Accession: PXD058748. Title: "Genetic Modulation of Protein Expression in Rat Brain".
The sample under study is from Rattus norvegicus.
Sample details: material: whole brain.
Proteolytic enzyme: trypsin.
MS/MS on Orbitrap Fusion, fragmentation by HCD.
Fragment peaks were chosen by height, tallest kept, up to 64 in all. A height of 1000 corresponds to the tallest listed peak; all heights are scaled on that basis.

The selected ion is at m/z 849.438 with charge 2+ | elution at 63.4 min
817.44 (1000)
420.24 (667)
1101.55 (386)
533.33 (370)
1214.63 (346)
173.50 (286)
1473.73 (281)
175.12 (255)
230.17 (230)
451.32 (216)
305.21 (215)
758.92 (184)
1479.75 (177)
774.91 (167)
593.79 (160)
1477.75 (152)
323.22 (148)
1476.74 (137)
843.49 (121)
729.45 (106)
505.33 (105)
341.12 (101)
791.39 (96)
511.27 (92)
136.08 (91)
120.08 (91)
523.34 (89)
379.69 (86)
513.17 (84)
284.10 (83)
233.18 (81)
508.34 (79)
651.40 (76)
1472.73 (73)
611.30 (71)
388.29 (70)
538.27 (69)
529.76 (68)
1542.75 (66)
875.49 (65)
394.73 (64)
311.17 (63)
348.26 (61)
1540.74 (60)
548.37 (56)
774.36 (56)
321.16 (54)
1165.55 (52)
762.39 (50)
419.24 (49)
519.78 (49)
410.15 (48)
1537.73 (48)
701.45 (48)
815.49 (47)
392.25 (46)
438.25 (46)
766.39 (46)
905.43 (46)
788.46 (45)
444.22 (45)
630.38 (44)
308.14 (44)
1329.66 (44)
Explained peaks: 175.12 (y1+), 611.30 (y4+), 1165.55 (y9+), 420.24 (b1+), 533.33 (b2+), 630.38 (b3+), 729.45 (b4+), 843.49 (b5+), 321.16 (y2-NH3+), 791.39 (y6-CH4SO+), 905.43 (y7-CH4SO+), 1101.55 (y9-CH4SO+), 1214.63 (y10-CH4SO+), 392.25 (a1+), 505.33 (a2+), 701.45 (a4+), 815.49 (a5+), 817.44 (prec-CH4SO++), 311.17 (PVN internal), 136.08 (immonium Y), 305.21 (cleaved tag)
Possible sequences:
#1 (tmtpro)-DIPVNPM(ox)C(cam)IYR (confidence 0.99)
Modified residues: a TMTpro tag on the N-terminus, oxidation on M7 and carbamidomethylation on C8; Molecular formula: C68[13C]7H121N17[15N]2O21S2; Theoretical neutral mass: 1696.8601 Da; Share of listed intensity explained: 50%; Bond coverage: 7 of 10; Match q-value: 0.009; Neutral mass: 1696.861 Da; Residues whose order the peaks leave open: P6-M7, C8-Y10